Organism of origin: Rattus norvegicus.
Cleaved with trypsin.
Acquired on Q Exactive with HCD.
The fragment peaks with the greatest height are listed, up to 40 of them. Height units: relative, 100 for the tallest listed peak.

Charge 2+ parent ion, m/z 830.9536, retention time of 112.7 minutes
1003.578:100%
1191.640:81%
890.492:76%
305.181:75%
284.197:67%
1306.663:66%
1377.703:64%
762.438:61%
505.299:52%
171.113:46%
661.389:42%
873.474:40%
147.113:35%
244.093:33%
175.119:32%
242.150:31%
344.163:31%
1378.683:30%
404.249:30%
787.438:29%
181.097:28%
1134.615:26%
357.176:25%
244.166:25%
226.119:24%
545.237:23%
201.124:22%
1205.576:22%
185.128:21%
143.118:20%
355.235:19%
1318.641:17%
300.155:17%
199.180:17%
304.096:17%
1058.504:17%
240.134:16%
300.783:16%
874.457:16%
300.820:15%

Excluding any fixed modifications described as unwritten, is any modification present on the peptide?
No.

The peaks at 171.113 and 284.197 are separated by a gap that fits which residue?
The separation is 113.084, consistent with leucine or isoleucine (L/I) at residue mass 113.084.

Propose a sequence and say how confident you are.
LGIADGMLQTGVTVGTK
Est. probability: 99%
Next best: n/a

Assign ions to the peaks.
mz,ion
143.118,a2
147.113,y1
171.113,b2
185.128,internal IA
201.124,internal VT
242.150,internal LQ
244.093,internal ADG
284.197,b3
300.155,internal IAD
304.096,internal DGM
305.181,y3
355.235,b4
357.176,internal GIAD
404.249,y4
505.299,y5
661.389,y7
762.438,y8
873.474,y9-17
890.492,y9
1003.578,y10
1134.615,y11
1191.640,y12
1306.663,y13
1377.703,y14